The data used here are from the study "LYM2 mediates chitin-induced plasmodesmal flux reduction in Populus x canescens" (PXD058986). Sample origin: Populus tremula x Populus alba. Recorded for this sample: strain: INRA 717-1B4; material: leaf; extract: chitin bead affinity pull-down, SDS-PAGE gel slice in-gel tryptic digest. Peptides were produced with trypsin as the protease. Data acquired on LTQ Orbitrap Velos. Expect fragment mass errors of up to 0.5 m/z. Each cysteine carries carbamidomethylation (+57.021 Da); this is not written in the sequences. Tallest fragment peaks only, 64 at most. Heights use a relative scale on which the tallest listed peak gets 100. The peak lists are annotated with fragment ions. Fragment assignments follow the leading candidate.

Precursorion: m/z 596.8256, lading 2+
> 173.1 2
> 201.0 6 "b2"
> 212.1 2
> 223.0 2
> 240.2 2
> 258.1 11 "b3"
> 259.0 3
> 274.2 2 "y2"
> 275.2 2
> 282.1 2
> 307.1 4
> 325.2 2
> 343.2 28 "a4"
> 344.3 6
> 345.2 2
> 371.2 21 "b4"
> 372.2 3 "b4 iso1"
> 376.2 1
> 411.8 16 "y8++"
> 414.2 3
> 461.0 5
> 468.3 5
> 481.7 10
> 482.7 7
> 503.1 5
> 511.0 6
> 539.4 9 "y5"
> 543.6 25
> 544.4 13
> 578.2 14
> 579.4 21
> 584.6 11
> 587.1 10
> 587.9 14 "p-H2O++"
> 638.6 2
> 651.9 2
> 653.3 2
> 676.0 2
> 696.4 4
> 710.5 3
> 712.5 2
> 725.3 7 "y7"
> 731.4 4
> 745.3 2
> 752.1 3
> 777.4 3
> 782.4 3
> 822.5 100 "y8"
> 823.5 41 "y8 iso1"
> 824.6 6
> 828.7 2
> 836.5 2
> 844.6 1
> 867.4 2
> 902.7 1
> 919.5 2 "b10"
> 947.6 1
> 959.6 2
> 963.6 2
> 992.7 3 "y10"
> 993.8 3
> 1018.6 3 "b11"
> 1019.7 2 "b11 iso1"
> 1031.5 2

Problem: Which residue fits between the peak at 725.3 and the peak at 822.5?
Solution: A residue mass of 97.1, that of proline (P), matches the observed gap of 97.2.

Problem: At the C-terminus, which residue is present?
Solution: R = arginine.

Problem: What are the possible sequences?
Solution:
#1 AEGIPSVGHAVR: 99%